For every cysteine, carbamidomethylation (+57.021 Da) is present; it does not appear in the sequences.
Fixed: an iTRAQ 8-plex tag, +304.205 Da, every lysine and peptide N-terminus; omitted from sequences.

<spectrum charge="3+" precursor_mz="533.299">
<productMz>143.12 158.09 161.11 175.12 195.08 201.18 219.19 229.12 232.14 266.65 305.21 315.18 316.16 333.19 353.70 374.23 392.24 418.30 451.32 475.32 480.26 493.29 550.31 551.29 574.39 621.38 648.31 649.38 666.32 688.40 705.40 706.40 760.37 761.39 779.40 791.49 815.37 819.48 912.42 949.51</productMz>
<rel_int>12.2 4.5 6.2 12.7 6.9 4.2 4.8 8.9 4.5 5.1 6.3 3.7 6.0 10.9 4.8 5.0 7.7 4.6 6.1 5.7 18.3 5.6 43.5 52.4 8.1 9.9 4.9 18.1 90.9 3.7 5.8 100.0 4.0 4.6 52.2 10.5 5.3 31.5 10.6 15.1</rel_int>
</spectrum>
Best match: STGVGIIDAFTGR 99%
Chemical formula: C63[13C]7H116N19[15N]O22 | Calculated mass: 1596.8778 Da | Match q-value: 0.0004 | Species: Phaeodactylum tricornutum | Order not shown by the fragments: none
Matched peaks:
158.09 → y1-NH3
175.12 → y1
229.12 → ID internal
232.14 → y2
305.21 → cleaved tag
315.18 → y3-H2O
316.16 → y3-NH3
333.19 → y3
392.24 → b1
480.26 → y4
493.29 → b2
550.31 → b3
551.29 → y5
621.38 → a4
648.31 → y6-H2O
649.38 → b4
666.32 → y6
688.40 → b5-H2O
706.40 → b5
761.39 → y7-H2O
779.40 → y7
791.49 → a6
819.48 → b6
949.51 → y9

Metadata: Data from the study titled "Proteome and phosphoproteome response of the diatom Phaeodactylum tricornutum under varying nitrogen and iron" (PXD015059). The sample was prepared from Phaeodactylum tricornutum. The sample: material: cells. The digestion used trypsin. MS instrument: LTQ Orbitrap Velos.